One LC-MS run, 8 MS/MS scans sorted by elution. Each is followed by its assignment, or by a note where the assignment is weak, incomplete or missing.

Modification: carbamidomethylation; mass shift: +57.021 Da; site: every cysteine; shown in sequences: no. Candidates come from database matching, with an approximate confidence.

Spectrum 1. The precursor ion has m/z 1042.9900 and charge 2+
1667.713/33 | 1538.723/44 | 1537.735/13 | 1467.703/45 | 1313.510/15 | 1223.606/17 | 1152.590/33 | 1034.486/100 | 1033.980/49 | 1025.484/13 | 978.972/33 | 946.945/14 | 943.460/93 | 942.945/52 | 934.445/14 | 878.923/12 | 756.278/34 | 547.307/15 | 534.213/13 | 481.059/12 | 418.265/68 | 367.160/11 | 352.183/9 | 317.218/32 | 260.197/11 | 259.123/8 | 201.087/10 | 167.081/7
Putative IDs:
1) EAPSYADQAGGNELLETGIK with a sodium ion in place of a proton (+21.982 Da); the site is not settled | low
Fragment matches: 1034.486: prec-NH3(2+), 418.265: y4, 942.945: y18(2+), 1033.980: prec-H2O(2+), 1667.713: b16, 1152.590: y11, 317.218: y3, 1223.606: y12, 547.307: y5, 934.445: y18-NH3(2+), 1537.735: y15, 260.197: y2, 367.160: b4-H2O, 201.087: b2

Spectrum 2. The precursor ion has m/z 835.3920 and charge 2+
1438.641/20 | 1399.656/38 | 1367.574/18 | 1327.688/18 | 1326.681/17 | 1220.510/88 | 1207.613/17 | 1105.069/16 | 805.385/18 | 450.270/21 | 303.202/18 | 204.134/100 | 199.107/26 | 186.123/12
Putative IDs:
1) AAQNDDQLNIDFVGK with a sodium ion in place of a proton (+21.982 Da) (unlocalised) | low
Fragment matches: 204.134: y2, 1220.510: b11, 1399.656: y12, 450.270: y4, 1367.574: b12, 303.202: y3, 186.123: y2-H2O

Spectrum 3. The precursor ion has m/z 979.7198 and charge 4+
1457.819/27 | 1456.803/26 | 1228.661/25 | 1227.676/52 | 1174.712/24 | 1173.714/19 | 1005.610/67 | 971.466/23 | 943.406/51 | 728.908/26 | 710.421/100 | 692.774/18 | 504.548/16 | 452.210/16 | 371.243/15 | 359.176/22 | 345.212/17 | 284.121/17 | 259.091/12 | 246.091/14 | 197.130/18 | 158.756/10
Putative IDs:
1) MQFQHAEAPSM(+15.99)EQAVAGEEEELPEGPAPVVPLEPVR at M+1 | low
Fragment matches: 710.421: y6, 1005.610: y9, 943.406: b8, 1456.803: y14, 728.908: y14(2+), 1174.712: y11 M+1, 1173.714: y11, 197.130: int. PV, 371.243: y3, 259.091: int. EE

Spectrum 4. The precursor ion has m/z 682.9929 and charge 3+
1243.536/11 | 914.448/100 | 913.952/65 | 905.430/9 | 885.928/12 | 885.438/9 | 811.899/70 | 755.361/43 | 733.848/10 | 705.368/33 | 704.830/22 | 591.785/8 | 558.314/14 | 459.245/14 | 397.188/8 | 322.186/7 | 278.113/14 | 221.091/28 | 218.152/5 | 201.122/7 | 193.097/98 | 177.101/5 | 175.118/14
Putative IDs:
1) GYGFITPESGPDVFVHFR with a sodium ion in place of a proton (+21.982 Da); the site is not settled | fairly high
Fragment matches: 914.448: y16(2+) M+1, 193.097: a2, 811.899: y14(2+), 913.952: y16(2+), 755.361: y13(2+), 221.091: b2, 704.830: y12(2+), 459.245: y3, 278.113: b3, 175.118: y1, 558.314: y4, 885.438: y15(2+), 905.430: y16-NH3(2+), 591.785: y10(2+), 322.186: y2

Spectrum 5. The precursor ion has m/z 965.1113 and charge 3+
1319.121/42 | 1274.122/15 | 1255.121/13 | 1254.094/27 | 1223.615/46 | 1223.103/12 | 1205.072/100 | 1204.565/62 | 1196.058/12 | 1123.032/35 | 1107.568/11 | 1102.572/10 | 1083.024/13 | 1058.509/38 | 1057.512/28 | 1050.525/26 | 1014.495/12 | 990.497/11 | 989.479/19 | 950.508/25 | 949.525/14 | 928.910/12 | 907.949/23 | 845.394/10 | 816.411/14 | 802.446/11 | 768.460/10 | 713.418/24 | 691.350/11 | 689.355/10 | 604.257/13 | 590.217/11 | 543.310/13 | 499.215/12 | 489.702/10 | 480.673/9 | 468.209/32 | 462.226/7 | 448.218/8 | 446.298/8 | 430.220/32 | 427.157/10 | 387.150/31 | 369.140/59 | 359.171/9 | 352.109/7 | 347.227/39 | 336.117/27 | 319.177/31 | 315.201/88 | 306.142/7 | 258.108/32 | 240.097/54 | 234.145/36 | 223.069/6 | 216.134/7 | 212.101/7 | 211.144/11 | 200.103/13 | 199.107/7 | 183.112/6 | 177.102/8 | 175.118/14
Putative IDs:
1) EQEVYMGEIPLMTENGTFIINGTER plus a sodium ion in place of a proton (+21.982 Da), site not determined | fairly high
Fragment matches: 1205.072: y21(2+) M+1, 1204.565: y21(2+), 369.140: b3-H2O, 240.097: b2-H2O, 1123.032: y20(2+), 258.108: b2, 468.209: b4-H2O, 387.150: b3, 1057.512: y19(2+), 1254.094: y22(2+), 907.949: y16(2+), 175.118: y1, 1196.058: y21-NH3(2+), 1107.568: y10, 802.446: y7, 689.355: y6, 462.226: y4, 306.142: int. GTF

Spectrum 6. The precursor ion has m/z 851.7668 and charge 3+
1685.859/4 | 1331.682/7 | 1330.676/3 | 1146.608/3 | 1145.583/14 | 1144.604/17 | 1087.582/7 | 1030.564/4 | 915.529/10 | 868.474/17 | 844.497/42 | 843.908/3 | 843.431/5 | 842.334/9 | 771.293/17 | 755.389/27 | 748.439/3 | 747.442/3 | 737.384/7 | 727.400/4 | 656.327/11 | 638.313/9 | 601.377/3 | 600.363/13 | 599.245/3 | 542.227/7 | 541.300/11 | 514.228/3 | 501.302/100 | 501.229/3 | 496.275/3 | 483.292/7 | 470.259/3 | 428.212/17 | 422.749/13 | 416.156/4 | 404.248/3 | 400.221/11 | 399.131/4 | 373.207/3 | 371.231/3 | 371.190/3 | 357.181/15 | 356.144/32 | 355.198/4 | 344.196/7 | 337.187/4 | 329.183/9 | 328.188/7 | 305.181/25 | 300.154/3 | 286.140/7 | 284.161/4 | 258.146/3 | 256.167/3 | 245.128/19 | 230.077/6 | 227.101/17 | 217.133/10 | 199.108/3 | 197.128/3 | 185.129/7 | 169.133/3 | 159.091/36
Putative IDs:
1) N(+0.98)GLAALDVIPEEWGGDAPFVPVSAK | high
Fragment matches: 501.302: y5, 844.497: y8, 159.091: imm. W, 356.144: int. PEE, 755.389: b8, 305.181: y3, 245.128: int. PF, 227.101: int. PE, 428.212: b5, 868.474: b9, 1144.604: y12, 357.181: b4, 422.749: y8(2+), 600.363: y6, 656.327: b7, 400.221: a5, 541.300: b6, 915.529: y9, 217.133: int. PF-CO, 638.313: b7-H2O, 329.183: a4, 286.140: b3, 737.384: b8-H2O, 185.129: int. LA, 483.292: y5-H2O, 1087.582: y11, 344.196: int. PFV, 328.188: int. LDV, 542.227: int. PEEW, 230.077: int. GGD, 355.198: int. PVSA, 727.400: a8, 1030.564: y10, 416.156: int. WGGD, 284.161: int. PVS, 169.133: int. VP-CO, 747.442: y7, 199.108: int. PE-CO, 371.190: int. AALD, 258.146: a3, 300.154: int. ALD, 1330.676: y13, 197.128: int. VP, 256.167: int. LAA, 404.248: y4, 599.245: int. PEEWG

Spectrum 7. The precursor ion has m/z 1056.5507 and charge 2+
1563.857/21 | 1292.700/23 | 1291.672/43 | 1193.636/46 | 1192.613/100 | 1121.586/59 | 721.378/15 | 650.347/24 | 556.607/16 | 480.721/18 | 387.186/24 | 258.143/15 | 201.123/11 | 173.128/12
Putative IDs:
1) SLGEYSALVAAESLAFADAVK | fairly high
Fragment matches: 1192.613: y12, 1121.586: y11, 1291.672: y13, 387.186: b4, 650.347: y6, 721.378: y7, 258.143: b3, 173.128: a2, 201.123: b2

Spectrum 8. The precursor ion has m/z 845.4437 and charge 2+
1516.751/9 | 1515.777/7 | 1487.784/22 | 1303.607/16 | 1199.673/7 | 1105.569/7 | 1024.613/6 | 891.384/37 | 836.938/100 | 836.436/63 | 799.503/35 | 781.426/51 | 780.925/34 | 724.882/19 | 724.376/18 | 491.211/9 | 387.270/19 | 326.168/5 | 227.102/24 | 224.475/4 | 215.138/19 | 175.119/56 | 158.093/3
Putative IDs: unknown

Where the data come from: This one is from Pseudomonas aeruginosa PAO1. The sample: material: cells; medium: M9 minimal medium; time: 16 h (mid-log phase). For digestion, trypsin was used. Run on Q Exactive.